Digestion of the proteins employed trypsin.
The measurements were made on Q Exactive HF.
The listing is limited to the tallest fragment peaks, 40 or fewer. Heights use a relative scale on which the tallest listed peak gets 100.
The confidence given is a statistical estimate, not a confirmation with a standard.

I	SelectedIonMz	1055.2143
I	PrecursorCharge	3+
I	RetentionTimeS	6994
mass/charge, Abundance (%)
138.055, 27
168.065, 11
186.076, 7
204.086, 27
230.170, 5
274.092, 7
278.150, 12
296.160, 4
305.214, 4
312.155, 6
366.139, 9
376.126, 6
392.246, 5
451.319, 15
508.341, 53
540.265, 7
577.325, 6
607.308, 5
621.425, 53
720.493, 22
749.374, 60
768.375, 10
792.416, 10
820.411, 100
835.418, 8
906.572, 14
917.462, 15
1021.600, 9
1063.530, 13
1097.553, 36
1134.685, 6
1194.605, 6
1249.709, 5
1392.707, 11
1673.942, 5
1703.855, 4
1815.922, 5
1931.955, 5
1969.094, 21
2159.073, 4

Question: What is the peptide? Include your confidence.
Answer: [TMTpro]-SGQGDAPPT[Phospho]PPTPVDLDLDWVLGK[TMTpro]
Confidence: fairly confident, 95%
Next best: n/a

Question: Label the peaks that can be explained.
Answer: internal-PPT-H2O at 278.150, internal-PPT at 296.160, whole tag at 305.214, internal-PVD at 312.155, internal-PPT[Phospho] at 376.126, b1 at 392.246, y1 at 451.319, y2 at 508.341, internal-PVDLD at 540.265, b3 at 577.325, internal-PPTPVD at 607.308, y3 at 621.425, y4 at 720.493, b5 at 749.374, a6 at 792.416, b6 at 820.411, y5 at 906.572, b7 at 917.462, y6 at 1021.600, b9-H3PO4 at 1097.553, y7 at 1134.685, b10-H3PO4 at 1194.605, y8 at 1249.709, b12-H3PO4 at 1392.707, y12 at 1673.942, b15-H3PO4 at 1703.855, b17-H3PO4 at 1931.955, y15 at 1969.094